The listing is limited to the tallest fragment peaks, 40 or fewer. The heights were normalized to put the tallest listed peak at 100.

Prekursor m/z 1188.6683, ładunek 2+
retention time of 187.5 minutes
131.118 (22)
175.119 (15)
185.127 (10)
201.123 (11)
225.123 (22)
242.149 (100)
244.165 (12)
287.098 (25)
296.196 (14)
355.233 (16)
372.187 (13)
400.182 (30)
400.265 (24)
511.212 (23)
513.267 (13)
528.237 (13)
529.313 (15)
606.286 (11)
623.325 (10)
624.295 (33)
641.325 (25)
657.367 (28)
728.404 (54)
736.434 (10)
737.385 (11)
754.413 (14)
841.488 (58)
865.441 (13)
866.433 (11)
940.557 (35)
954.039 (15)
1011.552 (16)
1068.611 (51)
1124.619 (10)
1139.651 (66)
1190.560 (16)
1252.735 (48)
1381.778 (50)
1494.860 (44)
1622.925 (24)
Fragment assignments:
244.165  y2
400.265  y3
529.313  y4
657.367  y5
728.404  y6
841.488  y7
940.557  y8
1068.611  y9
1139.651  y10
1252.735  y11
1381.778  y12
1494.860  y13
1622.925  y14
954.039  y17++
1011.552  y18++
242.149  b2
355.233  b3
641.325  b6
754.413  b7
225.123  b2-NH3
624.295  b6-NH3
737.385  b7-NH3
865.441  b8-NH3
185.127  int LA
287.098  int N(deam)GN
400.182  int LN(deam)GN
Hits:
- LQLN(deam)GNLQLELAQVLAQERPK: 98%
Formula: C104H178N30O33 | Monoisotopic mass: 2375.3173 Da | Backbone bonds with an ion: 17 of 20 | From protein: Fatty acid synthase (FASN, P49327) | Species: Homo sapiens | Order taken from the database: L1-Q2, G5-N6, P20-K21

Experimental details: Origin (species): Homo sapiens. Experimental condition: material: breast tumour tissue (FFPE) spiked with super-SILAC mix. Digestion of the proteins employed trypsin. Peptide fragmentation: HCD.